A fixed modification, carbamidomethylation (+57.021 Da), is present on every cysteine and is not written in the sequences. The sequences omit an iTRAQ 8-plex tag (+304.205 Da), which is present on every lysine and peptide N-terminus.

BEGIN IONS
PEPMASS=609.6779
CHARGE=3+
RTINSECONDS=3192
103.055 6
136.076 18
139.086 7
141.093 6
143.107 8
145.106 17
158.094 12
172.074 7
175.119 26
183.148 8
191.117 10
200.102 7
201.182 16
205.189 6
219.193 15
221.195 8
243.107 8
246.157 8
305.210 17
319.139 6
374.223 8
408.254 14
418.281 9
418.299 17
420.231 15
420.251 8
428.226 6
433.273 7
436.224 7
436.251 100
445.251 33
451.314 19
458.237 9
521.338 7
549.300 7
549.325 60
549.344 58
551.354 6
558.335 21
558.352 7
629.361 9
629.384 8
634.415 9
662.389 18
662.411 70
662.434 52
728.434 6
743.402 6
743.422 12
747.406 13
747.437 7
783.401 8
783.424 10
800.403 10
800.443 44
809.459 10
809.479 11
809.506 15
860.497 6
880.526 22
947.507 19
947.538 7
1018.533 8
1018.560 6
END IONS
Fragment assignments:
436.251: b1
662.411: b3
549.344: b2
800.443: y8
445.251: y4
175.119: y1
880.526: b5
558.335: y5
947.507: y9
305.210: intact tag
408.254: a1
743.422: y7
158.094: y1-NH3
809.479: b4
634.415: a3
246.157: y2
243.107: int. GNA
629.384: y6
1018.533: y10
783.401: y8-NH3
521.338: a2
200.102: int. AQ
428.226: y4-NH3
319.139: int. FGN
Likeliest peptide: MILFAFGNALAQAR
Chance of being right: 99%
Other contenders: none
Molecular formula: C77[13C]7H135N22[15N]O20S
Monoisotopic mass: 1826.0180 Da
Intensity explained: 52%
Backbone bonds with an ion: 12 of 13
Organism: Felis catus
Residues the ladder does not order: A11-Q12

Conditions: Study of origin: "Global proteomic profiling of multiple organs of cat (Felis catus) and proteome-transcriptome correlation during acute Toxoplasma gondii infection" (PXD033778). The sample was sourced from Felis catus. Recorded for this sample: time: 7 days post-infection. Digestion protease: trypsin. The peptides were measured on TripleTOF 5600.